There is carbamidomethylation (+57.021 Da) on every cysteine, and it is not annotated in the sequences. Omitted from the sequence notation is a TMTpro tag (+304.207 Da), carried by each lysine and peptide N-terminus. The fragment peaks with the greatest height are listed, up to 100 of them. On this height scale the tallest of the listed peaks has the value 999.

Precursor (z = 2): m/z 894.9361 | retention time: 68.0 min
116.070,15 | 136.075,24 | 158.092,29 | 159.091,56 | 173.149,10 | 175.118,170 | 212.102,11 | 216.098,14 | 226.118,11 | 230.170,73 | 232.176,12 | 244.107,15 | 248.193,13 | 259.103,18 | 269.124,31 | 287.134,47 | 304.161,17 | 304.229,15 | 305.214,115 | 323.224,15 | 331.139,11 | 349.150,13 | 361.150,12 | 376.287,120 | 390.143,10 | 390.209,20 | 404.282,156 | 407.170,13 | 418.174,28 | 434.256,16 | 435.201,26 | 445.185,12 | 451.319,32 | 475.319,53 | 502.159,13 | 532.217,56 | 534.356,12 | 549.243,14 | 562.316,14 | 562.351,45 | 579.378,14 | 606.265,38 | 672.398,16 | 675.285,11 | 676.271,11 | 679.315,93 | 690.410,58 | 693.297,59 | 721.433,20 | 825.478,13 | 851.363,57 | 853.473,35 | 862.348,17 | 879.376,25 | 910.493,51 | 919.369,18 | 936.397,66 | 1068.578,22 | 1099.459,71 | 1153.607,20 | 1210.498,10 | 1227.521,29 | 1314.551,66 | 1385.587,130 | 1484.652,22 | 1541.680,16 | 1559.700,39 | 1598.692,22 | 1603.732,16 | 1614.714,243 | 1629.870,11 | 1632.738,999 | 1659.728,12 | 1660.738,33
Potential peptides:
- VASQYGWSGNMER (0.99)
Mods: only the fixed ones
Monoisotopic mass: 1787.8586 Da
Error: -0.5 ppm
Matched intensity: 48%
Backbone bonds with an ion: 12 of 12
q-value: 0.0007
Neutral mass: 1787.858 Da
Specificity: one end was not made by the enzyme
Fragment assignments: 175.118 y1, 304.161 y2, 435.201 y3, 549.243 y4, 606.265 y5, 693.297 y6, 879.376 y7, 936.397 y8, 1099.459 y9, 1227.521 y10, 1314.551 y11, 1385.587 y12, 404.282 b1, 475.319 b2, 562.351 b3, 690.410 b4, 853.473 b5, 910.493 b6, 158.092 y1-NH3, 287.134 y2-NH3, 418.174 y3-NH3, 532.217 y4-NH3, 675.285 y6-H2O, 676.271 y6-NH3, 862.348 y7-NH3, 919.369 y8-NH3, 1210.498 y10-NH3, 672.398 b4-H2O, 376.287 a1, 534.356 a3, 825.478 a5, 216.098 int SQ, 244.107 int GW, 259.103 int SGN, 331.139 int GWS, 349.150 int QYG, 390.143 int SGNM, 407.170 int YGW, 445.185 int WSGN, 136.075 immonium Y, 159.091 immonium W, 305.214 cleaved tag

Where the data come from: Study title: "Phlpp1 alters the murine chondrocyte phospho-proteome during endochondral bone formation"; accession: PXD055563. This sample is of Mus musculus origin. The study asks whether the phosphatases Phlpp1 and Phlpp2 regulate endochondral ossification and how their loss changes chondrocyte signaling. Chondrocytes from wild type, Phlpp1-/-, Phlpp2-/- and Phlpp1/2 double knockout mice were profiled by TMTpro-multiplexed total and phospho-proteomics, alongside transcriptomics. Sample details: material: chondrocytes; extract: total protein (unenriched); fraction: 04. enzyme=trypsin. Acquisition instrument: Orbitrap Fusion Lumos.